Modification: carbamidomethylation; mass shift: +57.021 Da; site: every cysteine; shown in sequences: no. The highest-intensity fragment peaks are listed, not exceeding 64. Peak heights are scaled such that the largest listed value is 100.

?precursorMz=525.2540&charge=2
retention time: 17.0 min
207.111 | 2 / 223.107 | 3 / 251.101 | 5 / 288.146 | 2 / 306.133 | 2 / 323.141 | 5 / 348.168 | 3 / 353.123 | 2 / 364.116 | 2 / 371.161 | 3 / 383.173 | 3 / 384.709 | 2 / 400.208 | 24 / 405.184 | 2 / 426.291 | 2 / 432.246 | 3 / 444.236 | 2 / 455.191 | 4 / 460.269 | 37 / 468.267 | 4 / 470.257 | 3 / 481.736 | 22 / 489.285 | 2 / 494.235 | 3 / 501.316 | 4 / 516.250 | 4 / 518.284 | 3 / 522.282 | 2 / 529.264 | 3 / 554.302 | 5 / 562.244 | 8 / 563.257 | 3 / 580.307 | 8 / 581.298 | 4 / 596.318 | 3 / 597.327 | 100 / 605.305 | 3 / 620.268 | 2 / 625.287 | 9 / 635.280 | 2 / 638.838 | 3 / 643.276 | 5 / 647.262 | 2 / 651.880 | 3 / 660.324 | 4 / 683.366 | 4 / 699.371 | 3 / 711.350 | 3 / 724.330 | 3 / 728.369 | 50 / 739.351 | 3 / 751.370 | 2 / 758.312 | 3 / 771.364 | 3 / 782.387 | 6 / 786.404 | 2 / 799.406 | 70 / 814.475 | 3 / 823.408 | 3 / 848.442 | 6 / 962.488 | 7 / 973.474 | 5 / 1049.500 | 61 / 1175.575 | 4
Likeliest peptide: SYAMHWVR - high, 99%
Elemental formula: C48H68N14O11S
Precursor mass error: +2.1 ppm
Bonds covered: 5 of 7
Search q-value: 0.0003
Precursor neutral mass: 1048.493 Da
Annotation: 223.107 -> a2; 251.101 -> b2; 400.208 -> y6^2; 455.191 -> int. MHW; 460.269 -> y3; 481.736 -> y7^2; 516.250 -> prec-H2O^2; 580.307 -> y4-NH3; 597.327 -> y4; 711.350 -> y5-NH3; 728.369 -> y5; 758.312 -> b6-H2O; 782.387 -> y6-NH3; 799.406 -> y6; 1049.500 -> prec

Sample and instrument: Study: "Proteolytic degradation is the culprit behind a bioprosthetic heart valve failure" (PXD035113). This one is from Homo sapiens. The sample was digested using trypsin. For these measurements the instrument was maXis.